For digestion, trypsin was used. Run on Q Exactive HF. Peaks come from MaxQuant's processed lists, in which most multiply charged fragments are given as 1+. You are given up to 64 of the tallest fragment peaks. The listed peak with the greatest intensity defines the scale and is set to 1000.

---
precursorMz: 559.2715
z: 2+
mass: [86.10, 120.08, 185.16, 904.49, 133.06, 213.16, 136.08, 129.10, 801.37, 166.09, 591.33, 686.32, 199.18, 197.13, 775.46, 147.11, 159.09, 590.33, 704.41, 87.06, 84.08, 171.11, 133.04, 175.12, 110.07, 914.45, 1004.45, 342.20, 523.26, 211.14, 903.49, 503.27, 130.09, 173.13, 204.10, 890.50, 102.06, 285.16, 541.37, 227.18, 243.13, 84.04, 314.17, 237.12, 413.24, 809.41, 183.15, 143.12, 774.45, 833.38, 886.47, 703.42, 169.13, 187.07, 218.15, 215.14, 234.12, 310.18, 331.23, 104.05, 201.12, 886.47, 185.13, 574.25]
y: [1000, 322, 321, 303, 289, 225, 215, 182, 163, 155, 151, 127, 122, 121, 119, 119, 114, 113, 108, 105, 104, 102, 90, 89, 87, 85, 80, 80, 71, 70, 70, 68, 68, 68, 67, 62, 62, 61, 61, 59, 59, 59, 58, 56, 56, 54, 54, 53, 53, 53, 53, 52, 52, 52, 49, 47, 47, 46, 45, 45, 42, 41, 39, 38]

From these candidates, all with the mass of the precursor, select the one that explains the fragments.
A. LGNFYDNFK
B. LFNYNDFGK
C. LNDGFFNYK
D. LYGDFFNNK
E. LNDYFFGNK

A = LGNFYDNFK. b and y ions that find a matching peak: 7 for A, 2 for B, 3 for C, 2 for D and 2 for E.

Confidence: 0.99
Peaks accounted for: 147.11 y1+, 523.26 y4+, 686.32 y5+, 833.38 y6+, 1004.45 y8+, 171.11 b2+, 285.16 b3+, 129.10 y1-H2O+, 130.09 y1-NH3+, 143.12 a2+, 84.08 immonium K-NH3, 86.10 immonium L/I, 87.06 immonium N, 120.08 immonium F, 136.08 immonium Y